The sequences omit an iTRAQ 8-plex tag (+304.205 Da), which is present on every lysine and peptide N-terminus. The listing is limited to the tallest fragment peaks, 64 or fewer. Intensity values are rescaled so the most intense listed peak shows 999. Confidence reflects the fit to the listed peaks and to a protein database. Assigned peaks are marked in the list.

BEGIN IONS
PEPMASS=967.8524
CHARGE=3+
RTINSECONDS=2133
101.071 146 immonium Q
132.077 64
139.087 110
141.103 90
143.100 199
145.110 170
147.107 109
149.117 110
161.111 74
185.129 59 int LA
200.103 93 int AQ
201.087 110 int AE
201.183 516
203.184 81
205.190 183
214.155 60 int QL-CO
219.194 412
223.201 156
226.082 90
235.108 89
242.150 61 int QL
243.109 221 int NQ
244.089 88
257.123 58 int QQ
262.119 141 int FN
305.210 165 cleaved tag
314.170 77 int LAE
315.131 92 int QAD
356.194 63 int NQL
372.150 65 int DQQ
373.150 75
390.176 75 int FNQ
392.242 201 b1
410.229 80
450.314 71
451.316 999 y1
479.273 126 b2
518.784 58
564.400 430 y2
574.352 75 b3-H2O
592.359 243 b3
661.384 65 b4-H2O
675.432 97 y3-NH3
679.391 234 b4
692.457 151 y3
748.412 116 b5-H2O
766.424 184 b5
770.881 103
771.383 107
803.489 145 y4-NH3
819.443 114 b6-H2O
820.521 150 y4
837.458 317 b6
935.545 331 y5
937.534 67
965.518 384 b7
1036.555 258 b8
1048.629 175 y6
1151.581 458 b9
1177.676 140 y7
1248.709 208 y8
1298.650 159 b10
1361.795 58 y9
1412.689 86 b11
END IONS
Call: SSLSSAQADFNQLAELDQQIK
Estimated probability: 99%
Competing matches: nothing close
PTMs: only the fixed ones; Formula: C111[13C]14H205N33[15N]2O43; Theoretical neutral mass: 2900.5341 Da; Error: +0.4 ppm; Explained intensity: 70%; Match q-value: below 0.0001; From protein: Spectrin alpha chain, non-erythrocytic 1 (A0A3Q1EVZ1); Residues: 2020-2040; Protein's organism: Acanthochromis polyacanthus; Measured neutral mass: 2900.535 Da; Order not shown by the fragments: none

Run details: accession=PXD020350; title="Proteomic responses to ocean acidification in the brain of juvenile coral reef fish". The sample under study is from Acanthochromis polyacanthus. Sample details: material: whole brain; time: juvenile, 5 weeks old; extract: protein, tryptic peptides, SCX fractionated; mixed channels: control and elevated CO2 (short-term, long-term, inter-generational) for sensitive and tolerant parental phenotypes. The proteins underwent trypsin digestion. Spectra from Q Exactive HF.